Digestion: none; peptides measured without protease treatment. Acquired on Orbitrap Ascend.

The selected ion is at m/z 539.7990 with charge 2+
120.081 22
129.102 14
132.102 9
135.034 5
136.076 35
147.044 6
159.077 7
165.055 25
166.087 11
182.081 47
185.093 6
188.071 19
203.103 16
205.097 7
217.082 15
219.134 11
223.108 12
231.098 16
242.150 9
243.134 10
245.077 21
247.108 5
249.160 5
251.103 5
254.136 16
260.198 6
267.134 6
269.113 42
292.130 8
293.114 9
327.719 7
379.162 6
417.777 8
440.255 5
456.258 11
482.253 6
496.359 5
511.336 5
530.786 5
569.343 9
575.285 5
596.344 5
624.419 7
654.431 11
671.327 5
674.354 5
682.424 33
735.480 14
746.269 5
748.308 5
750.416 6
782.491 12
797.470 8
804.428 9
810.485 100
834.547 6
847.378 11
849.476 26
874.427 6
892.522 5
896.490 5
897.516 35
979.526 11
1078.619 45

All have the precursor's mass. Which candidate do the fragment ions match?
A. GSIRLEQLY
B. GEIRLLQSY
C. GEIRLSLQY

B

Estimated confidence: very high, 99%
Peak identities: 136.076 Y immonium, 159.077 a(2), 182.081 y(1), 251.103 y(2)-18, 269.113 y(2), 379.162 y(3)-18, 440.255 b(8)-18^2, 456.258 b(4), 496.359 IRLL internal, 511.336 RLLQ internal, 569.343 b(5), 654.431 a(6), 682.424 b(6), 782.491 a(7), 810.485 b(7), 892.522 y(7), 897.516 b(8)